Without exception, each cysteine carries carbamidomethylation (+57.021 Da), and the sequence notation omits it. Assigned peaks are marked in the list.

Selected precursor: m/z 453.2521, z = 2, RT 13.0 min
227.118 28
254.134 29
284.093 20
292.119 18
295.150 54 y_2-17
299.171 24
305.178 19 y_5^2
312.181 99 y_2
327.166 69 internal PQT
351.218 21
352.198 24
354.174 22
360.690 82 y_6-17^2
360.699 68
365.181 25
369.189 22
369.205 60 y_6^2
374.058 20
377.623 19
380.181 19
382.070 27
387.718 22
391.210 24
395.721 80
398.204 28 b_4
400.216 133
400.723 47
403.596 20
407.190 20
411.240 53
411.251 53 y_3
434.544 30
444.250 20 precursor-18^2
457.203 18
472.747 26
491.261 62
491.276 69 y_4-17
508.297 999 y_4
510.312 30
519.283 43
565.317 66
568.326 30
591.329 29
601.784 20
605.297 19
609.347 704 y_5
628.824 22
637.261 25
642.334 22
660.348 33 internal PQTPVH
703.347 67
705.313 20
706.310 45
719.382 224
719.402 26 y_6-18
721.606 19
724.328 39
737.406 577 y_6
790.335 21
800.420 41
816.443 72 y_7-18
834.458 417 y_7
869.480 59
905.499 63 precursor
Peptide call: APQTPVHR
Match probability: 0.99
Other contenders: -
Mods: none
Precursor mass error: +1.9 ppm
Bonds covered: 6 of 7
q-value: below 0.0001
Protein match: Prolyl 4-hydroxylase, alpha subunit (CCNA_02912, A0A0H3CBT9)
Species: Caulobacter vibrioides

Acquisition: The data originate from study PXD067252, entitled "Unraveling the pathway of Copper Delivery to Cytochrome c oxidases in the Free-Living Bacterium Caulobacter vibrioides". Source organism: Caulobacter vibrioides NA1000. The sample: strain: NA1000; material: whole cells. The proteins underwent trypsin digestion. The instrument used was timsTOF Pro.